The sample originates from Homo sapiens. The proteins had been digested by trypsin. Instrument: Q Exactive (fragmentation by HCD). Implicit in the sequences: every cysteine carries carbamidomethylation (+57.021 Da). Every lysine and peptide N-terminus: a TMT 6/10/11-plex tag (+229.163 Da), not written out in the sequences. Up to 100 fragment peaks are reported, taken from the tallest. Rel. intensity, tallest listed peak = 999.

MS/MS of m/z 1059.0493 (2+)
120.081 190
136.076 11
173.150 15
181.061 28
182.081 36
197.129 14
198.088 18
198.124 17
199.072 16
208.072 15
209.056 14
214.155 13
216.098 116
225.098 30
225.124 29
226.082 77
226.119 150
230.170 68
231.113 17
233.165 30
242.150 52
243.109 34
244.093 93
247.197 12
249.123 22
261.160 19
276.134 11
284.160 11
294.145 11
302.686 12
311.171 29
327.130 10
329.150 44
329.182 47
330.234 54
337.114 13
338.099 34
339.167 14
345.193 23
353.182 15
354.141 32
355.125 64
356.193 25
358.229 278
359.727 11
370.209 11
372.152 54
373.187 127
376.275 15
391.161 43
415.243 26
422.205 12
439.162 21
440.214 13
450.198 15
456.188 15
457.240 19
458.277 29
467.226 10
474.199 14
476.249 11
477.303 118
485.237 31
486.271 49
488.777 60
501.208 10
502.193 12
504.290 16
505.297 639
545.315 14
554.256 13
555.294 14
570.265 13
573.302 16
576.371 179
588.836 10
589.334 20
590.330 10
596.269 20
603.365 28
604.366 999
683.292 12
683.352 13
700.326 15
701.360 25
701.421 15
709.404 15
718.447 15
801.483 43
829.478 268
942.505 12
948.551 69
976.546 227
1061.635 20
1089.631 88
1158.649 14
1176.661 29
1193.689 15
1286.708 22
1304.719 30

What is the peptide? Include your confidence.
{"QFVPQFISQLQNEFY": "99%"}

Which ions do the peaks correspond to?
* 120.081 = immonium F
* 136.076 = immonium Y
* 182.081 = y1+
* 197.129 = VP internal
* 198.088 = SQ-H2O internal
* 198.124 = PQ-CO internal
* 214.155 = QL-CO internal
* 216.098 = SQ internal
* 226.082 = NE-H2O internal
* 226.119 = PQ internal
* 230.170 = cleaved tag
* 233.165 = FI-CO internal
* 242.150 = QL internal
* 243.109 = QN internal
* 244.093 = NE internal
* 261.160 = FI internal
* 276.134 = QF internal
* 311.171 = ISQ-H2O internal
* 329.150 = y2+
* 329.182 = ISQ internal
* 330.234 = a1+
* 354.141 = QNE-H2O internal
* 356.193 = LQN internal
* 358.229 = b1+
* 370.209 = QLQ internal
* 372.152 = QNE internal
* 373.187 = PQF internal
* 391.161 = NEF internal
* 457.240 = SQLQ internal
* 476.249 = QFIS internal
* 477.303 = a2+
* 485.237 = LQNE internal
* 486.271 = PQFI internal
* 505.297 = b2+
* 573.302 = PQFIS internal
* 576.371 = a3+
* 604.366 = b3+
* 701.360 = PQFISQ internal
* 701.421 = b4+
* 801.483 = a5+
* 829.478 = b5+
* 948.551 = a6+
* 976.546 = b6+
* 1061.635 = a7+
* 1089.631 = b7+
* 1158.649 = b8-H2O+
* 1176.661 = b8+
* 1286.708 = b9-H2O+
* 1304.719 = b9+

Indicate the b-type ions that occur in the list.
b1, b2, b3, b4, b5, b6, b7, b8 and b9.

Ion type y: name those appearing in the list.
y1 and y2.